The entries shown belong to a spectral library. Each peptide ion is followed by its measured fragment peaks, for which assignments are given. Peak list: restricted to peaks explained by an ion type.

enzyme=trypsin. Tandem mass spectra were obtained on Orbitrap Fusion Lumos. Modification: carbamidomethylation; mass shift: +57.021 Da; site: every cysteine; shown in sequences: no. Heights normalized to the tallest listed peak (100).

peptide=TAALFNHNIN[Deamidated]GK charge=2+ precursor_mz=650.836
* 129.103;15 <y1-H2O>
* 130.087;7 <y1-NH3>
* 145.097;55 <a2>
* 147.113;12 <y1>
* 157.134;12 <int. AL-CO>
* 173.092;97 <b2>
* 185.129;7 <int. AL>
* 204.135;58 <y2>
* 244.130;100 <b3>
* 252.110;24 <int. NH>
* 301.152;8 <y3-H2O>
* 319.163;56 <y3>
* 329.220;9 <a4>
* 357.214;10 <b4>
* 365.194;8 <int. HNI>
* 366.154;12 <int. NHN>
* 432.247;15 <y4>
* 479.239;10 <int. NHNI>
* 480.223;16 <int. HNIN[Deamidated]>
* 513.223;23 <int. FNHN>
* 546.290;30 <y5>
* 666.328;6 <y6-NH3>
* 683.349;35 <y6>
* 727.390;6 <a7>
* 755.385;11 <b7>
* 780.366;12 <y7-NH3>
* 797.392;29 <y7>
* 869.428;24 <b8>
* 927.439;21 <y8-NH3>
* 944.456;76 <y8>
* 982.510;9 <b9>
* 1040.523;9 <y9-NH3>
* 1057.549;53 <y9>
* 1097.541;13 <b10>
* 1111.561;10 <y10-NH3>
* 1128.586;51 <y10>
* 1199.619;14 <y11>
* 1300.668;15 <p>
Probability: 0.99